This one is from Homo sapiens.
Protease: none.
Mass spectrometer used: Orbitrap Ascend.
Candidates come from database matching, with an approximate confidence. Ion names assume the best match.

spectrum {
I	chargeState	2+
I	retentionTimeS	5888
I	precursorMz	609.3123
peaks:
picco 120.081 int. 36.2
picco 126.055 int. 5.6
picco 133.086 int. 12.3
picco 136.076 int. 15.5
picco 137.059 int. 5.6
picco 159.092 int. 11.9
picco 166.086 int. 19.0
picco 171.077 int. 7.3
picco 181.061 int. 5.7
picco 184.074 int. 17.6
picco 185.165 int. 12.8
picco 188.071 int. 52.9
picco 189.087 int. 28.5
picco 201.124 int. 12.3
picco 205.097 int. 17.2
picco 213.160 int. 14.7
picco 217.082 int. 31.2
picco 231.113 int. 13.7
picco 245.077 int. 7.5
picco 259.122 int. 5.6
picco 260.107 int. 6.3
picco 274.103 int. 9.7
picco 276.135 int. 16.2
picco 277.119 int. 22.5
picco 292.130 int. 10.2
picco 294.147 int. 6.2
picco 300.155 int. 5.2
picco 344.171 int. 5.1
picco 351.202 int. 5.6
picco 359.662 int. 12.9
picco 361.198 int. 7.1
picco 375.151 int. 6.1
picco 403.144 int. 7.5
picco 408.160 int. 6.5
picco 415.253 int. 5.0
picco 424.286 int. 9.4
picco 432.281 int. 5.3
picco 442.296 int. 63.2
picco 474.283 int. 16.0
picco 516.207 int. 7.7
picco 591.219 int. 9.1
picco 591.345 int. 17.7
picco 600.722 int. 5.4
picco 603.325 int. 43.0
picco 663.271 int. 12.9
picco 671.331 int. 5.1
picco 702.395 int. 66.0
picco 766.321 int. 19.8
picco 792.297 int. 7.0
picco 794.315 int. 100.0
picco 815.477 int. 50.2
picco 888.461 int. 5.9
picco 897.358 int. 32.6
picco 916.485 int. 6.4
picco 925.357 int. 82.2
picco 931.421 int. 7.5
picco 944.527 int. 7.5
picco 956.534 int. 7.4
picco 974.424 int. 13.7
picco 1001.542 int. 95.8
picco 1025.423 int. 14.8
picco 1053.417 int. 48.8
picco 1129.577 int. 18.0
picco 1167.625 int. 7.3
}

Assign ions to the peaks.
y1 +W at 205.097; y2 +R at 361.198; y3 +L at 474.283; y4 +E at 603.325; y5 +V at 702.395; y6 +L at 815.477; y7 +E at 944.527; y8 +G at 1001.542; b2 +SE at 217.082; b3 +G at 274.103; b4 +E at 403.144; y2-NH3 at 344.171; a2 at 189.087; a4 at 375.151; int. GEL at 300.155; imm. W at 159.092

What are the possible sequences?
SEGELVELRW
P(correct): 99%
Close rivals: none close
Likely co-fragmented peptide: DEDRFMMQF (2+), giving y1 at 166.086; b2 at 245.077; y2 at 294.147; b4 at 516.207; b5 at 663.271; b6 at 794.315; b7 at 925.357; y7 at 974.424; b8 at 1053.417